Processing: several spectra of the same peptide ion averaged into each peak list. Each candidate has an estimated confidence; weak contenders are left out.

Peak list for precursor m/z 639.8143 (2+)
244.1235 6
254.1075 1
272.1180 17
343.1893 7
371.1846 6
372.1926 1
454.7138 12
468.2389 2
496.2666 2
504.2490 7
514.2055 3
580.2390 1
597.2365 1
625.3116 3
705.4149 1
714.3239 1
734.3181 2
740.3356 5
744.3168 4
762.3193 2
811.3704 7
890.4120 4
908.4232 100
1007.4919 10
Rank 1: N(+0.98)GVVPADETTFK (confidence 99%)
Modifications: deamidation on N1 | Intensity explained: 94% | Residues the ladder does not order: N1-V3, T9-K12
Fragment matches:
244.1235 6 a3
254.1075 1 b3-18
272.1180 17 b3
343.1893 7 a4
371.1846 6 b4
372.1926 1 b4 13C
454.7138 12 y8(2+)
468.2389 2 b5
496.2666 2 y4
504.2490 7 y9(2+)
514.2055 3 PADET internal
580.2390 1 none
597.2365 1 none
625.3116 3 y5
705.4149 1 none
714.3239 1 none
734.3181 2 none
740.3356 5 y6
744.3168 4 none
762.3193 2 none
811.3704 7 y7
890.4120 4 y8-18
908.4232 100 y8
1007.4919 10 y9

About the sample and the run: The sample comes from Zea mays. Precursors were fragmented using CID.